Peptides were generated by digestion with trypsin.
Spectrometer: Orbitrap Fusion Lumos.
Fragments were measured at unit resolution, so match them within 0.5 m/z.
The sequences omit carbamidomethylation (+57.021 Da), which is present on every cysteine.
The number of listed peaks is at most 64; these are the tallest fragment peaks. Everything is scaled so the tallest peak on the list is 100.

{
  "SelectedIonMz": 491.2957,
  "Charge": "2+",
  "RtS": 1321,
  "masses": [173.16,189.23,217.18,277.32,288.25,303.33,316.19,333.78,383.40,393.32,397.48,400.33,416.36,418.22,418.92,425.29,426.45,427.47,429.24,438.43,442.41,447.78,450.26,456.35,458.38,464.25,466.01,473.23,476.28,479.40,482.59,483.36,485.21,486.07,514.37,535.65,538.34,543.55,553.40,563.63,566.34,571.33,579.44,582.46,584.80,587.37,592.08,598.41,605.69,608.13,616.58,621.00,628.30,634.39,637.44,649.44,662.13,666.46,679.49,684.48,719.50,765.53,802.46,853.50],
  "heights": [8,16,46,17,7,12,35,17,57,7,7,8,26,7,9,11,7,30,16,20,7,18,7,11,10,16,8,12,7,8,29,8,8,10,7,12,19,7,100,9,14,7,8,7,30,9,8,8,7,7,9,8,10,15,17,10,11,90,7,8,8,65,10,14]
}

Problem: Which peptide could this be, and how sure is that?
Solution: SEVLHIRK (99%)

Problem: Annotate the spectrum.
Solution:
| m/z | ion |
|---|---|
| 217.18 | b2 |
| 277.32 | y4++ |
| 288.25 | a3 |
| 303.33 | y2 |
| 316.19 | b3 |
| 333.78 | y5++ |
| 383.40 | y6++ |
| 416.36 | y3 |
| 429.24 | b4 |
| 447.78 | y7++ |
| 482.59 | p-H2O++ |
| 538.34 | a5 |
| 553.40 | y4 |
| 566.34 | b5 |
| 649.44 | y5-NH3 |
| 666.46 | y5 |
| 679.49 | b6 |
| 765.53 | y6 |

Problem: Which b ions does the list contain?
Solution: b2, b3, b4, b5 and b6.